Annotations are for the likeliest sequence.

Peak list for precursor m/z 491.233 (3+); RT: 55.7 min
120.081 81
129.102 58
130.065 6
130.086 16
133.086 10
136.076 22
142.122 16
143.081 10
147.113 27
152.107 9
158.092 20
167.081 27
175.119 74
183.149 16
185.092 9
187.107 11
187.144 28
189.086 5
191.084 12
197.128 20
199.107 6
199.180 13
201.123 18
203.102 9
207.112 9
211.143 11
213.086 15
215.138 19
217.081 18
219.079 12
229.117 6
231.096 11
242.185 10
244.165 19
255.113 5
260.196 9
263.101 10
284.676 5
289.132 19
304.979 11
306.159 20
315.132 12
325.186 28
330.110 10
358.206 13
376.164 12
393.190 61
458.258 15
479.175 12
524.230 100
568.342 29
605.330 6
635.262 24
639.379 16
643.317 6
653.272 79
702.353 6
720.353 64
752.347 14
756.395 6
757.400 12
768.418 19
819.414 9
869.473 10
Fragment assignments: 175.119 is y1 +R, 306.159 is y2 +M, 393.190 is y3 +S, 524.230 is y4 +M, 653.272 is y5 +E, 752.347 is y6 +V, 242.185 is b2 +KL, 458.258 is b4 +SE, 605.330 is b5 +F, 720.353 is b6 +D, 819.414 is b7 +V, 158.092 is y1-NH3, 289.132 is y2-NH3, 376.164 is y3-NH3, 635.262 is y5-H2O, 702.353 is b6-H2O, 189.086 is internal SE-CO, 191.084 is internal MS-CO, 201.123 is internal LS, 217.081 is internal SE, 219.079 is internal MS, 229.117 is internal VE, 263.101 is internal FD, 479.175 is internal SEFD, 120.081 is immonium F
First choice: KLSEFDVEMSMR (confidence 99%)
Modifications: none | Formula: C62H102N16O21S2 | Monoisotopic mass: 1470.6847 Da | Intensity explained: 55% | Cleavages seen: 9 of 11 | Protein's organism: Mus musculus | Residues whose order the peaks leave open: K1-L2, S3-E4

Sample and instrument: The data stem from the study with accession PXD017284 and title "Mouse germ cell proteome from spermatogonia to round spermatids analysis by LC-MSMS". In terms of species, the sample is from Mus musculus. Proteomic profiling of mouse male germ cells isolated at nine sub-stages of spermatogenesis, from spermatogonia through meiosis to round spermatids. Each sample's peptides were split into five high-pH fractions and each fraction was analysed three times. Conditions of this sample: material: male germ cells; fraction: fraction 2. The peptides result from digestion with trypsin. MS instrument: Q Exactive HF | fragmentation: HCD.